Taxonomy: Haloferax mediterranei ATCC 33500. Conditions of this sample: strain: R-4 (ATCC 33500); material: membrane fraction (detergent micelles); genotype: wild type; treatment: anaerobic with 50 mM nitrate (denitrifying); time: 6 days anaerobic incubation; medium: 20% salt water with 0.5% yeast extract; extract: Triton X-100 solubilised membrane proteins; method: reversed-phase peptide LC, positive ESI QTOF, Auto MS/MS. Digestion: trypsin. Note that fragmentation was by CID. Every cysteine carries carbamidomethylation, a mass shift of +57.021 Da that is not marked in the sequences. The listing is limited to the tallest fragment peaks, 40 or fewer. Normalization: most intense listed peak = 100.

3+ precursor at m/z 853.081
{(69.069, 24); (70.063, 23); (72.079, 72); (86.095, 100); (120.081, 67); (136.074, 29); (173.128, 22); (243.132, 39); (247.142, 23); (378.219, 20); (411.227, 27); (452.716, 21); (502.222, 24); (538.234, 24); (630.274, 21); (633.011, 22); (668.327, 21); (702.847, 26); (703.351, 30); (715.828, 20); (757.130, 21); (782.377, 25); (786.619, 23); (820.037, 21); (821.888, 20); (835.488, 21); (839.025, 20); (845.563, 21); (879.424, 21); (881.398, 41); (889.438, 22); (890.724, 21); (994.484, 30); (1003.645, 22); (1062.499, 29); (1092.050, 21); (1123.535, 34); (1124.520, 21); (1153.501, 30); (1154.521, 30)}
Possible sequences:
* VFPM(+15.99)HYNTFPAIEIDISDFER	90%
Theoretical neutral mass: 2556.1995 Da; Bond coverage: 5 of 20; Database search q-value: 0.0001; Taxon: Haloferax mediterranei; Measured neutral mass: 2556.221 Da; Order not shown by the fragments: V1-F2, P3-F9, P10-I12, D15-R21
Peak labels: imm L/I at 86.095, imm V at 72.079, imm F at 120.081, y7 at 881.398, int IE at 243.132, y9 at 1123.535, y8 at 994.484, b9 at 1153.501, y12++ isotope at 703.351, imm Y at 136.074, y12++ at 702.847, b13++ at 782.377, imm P at 70.063, b2 at 247.142